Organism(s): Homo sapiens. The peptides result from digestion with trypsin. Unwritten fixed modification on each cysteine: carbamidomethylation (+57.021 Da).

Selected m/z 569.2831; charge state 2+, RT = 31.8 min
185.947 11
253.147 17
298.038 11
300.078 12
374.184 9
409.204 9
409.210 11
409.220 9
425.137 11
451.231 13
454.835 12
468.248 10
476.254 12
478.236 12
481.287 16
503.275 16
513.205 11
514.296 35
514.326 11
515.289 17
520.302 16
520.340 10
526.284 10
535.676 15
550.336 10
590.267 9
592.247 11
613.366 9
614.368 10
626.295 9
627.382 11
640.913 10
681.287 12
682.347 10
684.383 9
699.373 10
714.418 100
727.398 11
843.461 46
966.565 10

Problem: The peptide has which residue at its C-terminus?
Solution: R (arginine).

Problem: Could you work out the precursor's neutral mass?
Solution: The m/z less the proton mass (1.00728), all multiplied by 2, is 1136.552 Da.

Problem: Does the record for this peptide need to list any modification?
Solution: Yes. On the peptide: phosphorylation on T1.

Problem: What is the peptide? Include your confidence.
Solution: T(+79.97)LETVPLER, very high, 99%

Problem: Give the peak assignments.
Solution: 514.30: y_4; 520.30: precursor-H3PO4²⁺; 526.28: b_5-H3PO4; 613.37: y_5; 714.42: y_6; 843.46: y_7

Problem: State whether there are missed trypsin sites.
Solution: No site was missed.

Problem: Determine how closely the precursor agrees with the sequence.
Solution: m/z (calc) = 569.2812; error = +3.3 ppm.